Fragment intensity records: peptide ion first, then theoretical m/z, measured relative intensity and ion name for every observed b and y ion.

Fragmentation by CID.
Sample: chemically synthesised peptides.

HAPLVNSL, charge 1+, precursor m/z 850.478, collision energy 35
#1 419.240	3.0 = b4+
#2 432.245	2.0 = y4+
#3 518.309	11.0 = b5+
#4 545.329	1.0 = y5+
#5 632.352	9.0 = b6+
#6 642.382	100.0 = y6+
#7 713.419	14.0 = y7+
#8 719.383	8.0 = b7+

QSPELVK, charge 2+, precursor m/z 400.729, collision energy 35
#1 147.113	20.0 = y1+
#2 246.181	40.0 = y2+
#3 293.184	100.0 = y5++
#4 359.265	30.0 = y3+
#5 585.361	30.0 = y5+

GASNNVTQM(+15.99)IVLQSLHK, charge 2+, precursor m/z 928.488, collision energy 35
#1 284.172	3.4 = y2+
#2 397.256	5.1 = y3+
#3 444.184	3.4 = b5+
#4 469.295	1.7 = y8++
#5 484.288	30.5 = y4+
#6 543.252	8.5 = b6+
#7 612.346	27.1 = y5+
#8 644.300	5.1 = b7+
#9 657.366	3.4 = y11++
#10 725.430	84.8 = y6+
#11 763.922	13.6 = y13++
#12 772.358	8.5 = b8+
#13 820.943	20.3 = y14++
#14 824.499	52.5 = y7+
#15 855.436	27.1 = b16++
#16 864.459	52.5 = y15++
#17 919.394	35.6 = b9+
#18 937.583	16.9 = y8+
#19 1032.478	13.6 = b10+
#20 1084.618	27.1 = y9+
#21 1131.546	23.7 = b11+
#22 1212.677	22.0 = y10+
#23 1244.630	18.6 = b12+
#24 1313.725	100.0 = y11+
#25 1372.689	18.6 = b13+
#26 1412.793	16.9 = y12+
#27 1459.721	5.1 = b14+
#28 1526.836	3.4 = y13+
#29 1572.805	3.4 = b15+
#30 1709.864	3.4 = b16+

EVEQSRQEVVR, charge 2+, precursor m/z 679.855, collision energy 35
#1 229.118	3.6 = b2+
#2 274.187	7.1 = y2+
#3 373.256	28.6 = y3+
#4 437.249	7.1 = y7++
#5 486.219	3.6 = b4+
#6 493.731	10.7 = b8++
#7 501.278	57.1 = y8++
#8 502.298	7.1 = y4+
#9 543.265	10.7 = b9++
#10 565.799	10.7 = y9++
#11 615.333	100.0 = y10++
#12 630.357	25.0 = y5+
#13 729.353	10.7 = b6+
#14 857.411	17.9 = b7+
#15 986.454	35.7 = b8+
#16 1085.522	25.0 = b9+
#17 1184.591	46.4 = b10+

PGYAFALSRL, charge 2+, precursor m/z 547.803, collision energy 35
#1 288.203	6.0 = y2+
#2 318.145	28.0 = b3+
#3 353.716	2.0 = y6++
#4 375.235	27.0 = y3+
#5 389.182	32.0 = b4+
#6 470.766	3.0 = y8++
#7 482.256	100.0 = b9++
#8 488.319	40.0 = y4+
#9 499.277	12.0 = y9++
#10 536.250	31.0 = b5+
#11 559.356	65.0 = y5+
#12 607.287	19.0 = b6+
#13 706.425	86.0 = y6+
#14 720.372	17.0 = b7+
#15 777.462	50.0 = y7+
#16 807.404	4.0 = b8+
#17 940.525	21.0 = y8+
#18 997.547	18.0 = y9+

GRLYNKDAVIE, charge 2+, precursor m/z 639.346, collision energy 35
#1 214.130	4.6 = b2+
#2 261.145	20.7 = y2+
#3 327.214	3.4 = b3+
#4 360.213	1.1 = y3+
#5 366.711	4.6 = b6++
#6 424.225	20.7 = b7++
#7 431.250	2.3 = y4+
#8 459.743	11.5 = b8++
#9 476.243	2.3 = y8++
#10 490.277	17.2 = b4+
#11 509.277	29.9 = b9++
#12 546.277	1.1 = y5+
#13 565.819	100.0 = b10++
#14 604.320	26.4 = b5+
#15 674.372	2.3 = y6+
#16 732.415	23.0 = b6+
#17 788.415	2.3 = y7+
#18 847.442	25.3 = b7+
#19 918.479	14.9 = b8+
#20 1017.548	44.8 = b9+
#21 1064.562	1.1 = y9+

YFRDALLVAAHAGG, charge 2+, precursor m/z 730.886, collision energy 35
#1 341.157	7.0 = y4+
#2 412.194	4.0 = y5+
#3 467.240	2.0 = b3+
#4 483.231	10.0 = y6+
#5 489.774	2.0 = b8++
#6 525.293	4.0 = b9++
#7 560.811	2.0 = b10++
#8 575.820	2.0 = y12++
#9 582.299	10.0 = y7+
#10 629.341	62.0 = b11++
#11 649.354	1.0 = y13++
#12 653.304	2.0 = b5+
#13 664.859	100.0 = b12++
#14 693.370	15.0 = b13++
#15 695.383	6.0 = y8+
#16 766.388	4.0 = b6+
#17 808.468	1.0 = y9+
#18 879.505	13.0 = y10+
#19 978.541	25.0 = b8+
#20 994.532	1.0 = y11+
#21 1049.578	14.0 = b9+
#22 1120.615	43.0 = b10+

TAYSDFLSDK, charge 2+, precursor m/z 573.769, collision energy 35
#1 173.092	9.0 = b2+
#2 262.140	2.0 = y2+
#3 336.155	14.0 = b3+
#4 349.172	10.0 = y3+
#5 423.187	4.0 = b4+
#6 462.256	5.0 = y4+
#7 487.727	35.0 = y8++
#8 523.245	4.0 = y9++
#9 538.214	5.0 = b5+
#10 609.324	5.0 = y5+
#11 685.283	2.0 = b6+
#12 724.351	7.0 = y6+
#13 798.367	4.0 = b7+
#14 811.383	36.0 = y7+
#15 885.399	1.0 = b8+
#16 974.447	100.0 = y8+
#17 1000.426	2.0 = b9+
#18 1045.484	1.0 = y9+

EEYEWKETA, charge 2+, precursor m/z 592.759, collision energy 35
#1 191.103	5.8 = y2+
#2 259.092	8.1 = b2+
#3 320.145	3.5 = y3+
#4 422.156	3.5 = b3+
#5 448.240	100.0 = y4+
#6 463.716	19.8 = y7++
#7 528.238	1.2 = y8++
#8 548.235	36.0 = b8++
#9 551.198	9.3 = b4+
#10 634.320	74.4 = y5+
#11 737.278	10.5 = b5+
#12 763.362	23.3 = y6+
#13 865.373	2.3 = b6+
#14 926.425	23.3 = y7+
#15 994.415	8.1 = b7+
#16 1095.463	1.2 = b8+

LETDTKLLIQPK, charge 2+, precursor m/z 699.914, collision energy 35
#1 243.134	8.0 = b2+
#2 244.166	26.0 = y2+
#3 344.182	6.0 = b3+
#4 344.679	2.0 = b6++
#5 356.242	2.0 = y6++
#6 372.224	9.0 = y3+
#7 420.289	2.0 = y7++
#8 459.209	7.0 = b4+
#9 470.813	14.0 = y8++
#10 485.308	14.0 = y4+
#11 514.305	3.0 = b9++
#12 528.327	5.0 = y9++
#13 560.256	12.0 = b5+
#14 578.850	100.0 = y10++
#15 598.392	25.0 = y5+
#16 626.861	5.0 = b11++
#17 643.372	15.0 = y11++
#18 688.351	5.0 = b6+
#19 711.476	30.0 = y6+
#20 801.435	14.0 = b7+
#21 839.571	39.0 = y7+
#22 914.519	18.0 = b8+
#23 940.619	28.0 = y8+
#24 1027.603	28.0 = b9+
#25 1055.646	9.0 = y9+
#26 1155.662	40.0 = b10+
#27 1156.694	35.0 = y10+
#28 1252.715	2.0 = b11+

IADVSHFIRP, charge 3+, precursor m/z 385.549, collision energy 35
#1 185.128	13.0 = b2+
#2 272.172	8.0 = y2+
#3 300.155	3.0 = b3+
#4 312.161	3.0 = b6++
#5 378.711	4.0 = y6++
#6 385.695	4.0 = b7++
#7 428.245	8.0 = y7++
#8 485.759	100.0 = y8++
#9 486.256	9.0 = b5+
#10 520.288	3.0 = b9++
#11 521.277	66.0 = y9++
#12 532.324	2.0 = y4+

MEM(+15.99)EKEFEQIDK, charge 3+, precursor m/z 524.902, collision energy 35
#1 188.116	2.0 = y3++
#2 261.090	10.0 = b2+
#3 262.140	6.0 = y2+
#4 375.224	5.0 = y3+
#5 390.200	3.0 = y6++
#6 397.657	4.0 = b6++
#7 408.126	2.0 = b3+
#8 471.191	7.0 = b7++
#9 503.282	30.0 = y4+
#10 518.769	2.0 = y8++
#11 535.712	2.0 = b8++
#12 537.168	2.0 = b4+
#13 583.290	7.0 = y9++
#14 599.741	7.0 = b9++
#15 632.325	10.0 = y5+
#16 656.808	100.0 = y10++
#17 665.263	3.0 = b5+
#18 713.797	9.0 = b11++
#19 721.329	86.0 = y11++
#20 779.393	8.0 = y6+
#21 794.306	4.0 = b6+
#22 908.436	3.0 = y7+
#23 941.374	2.0 = b7+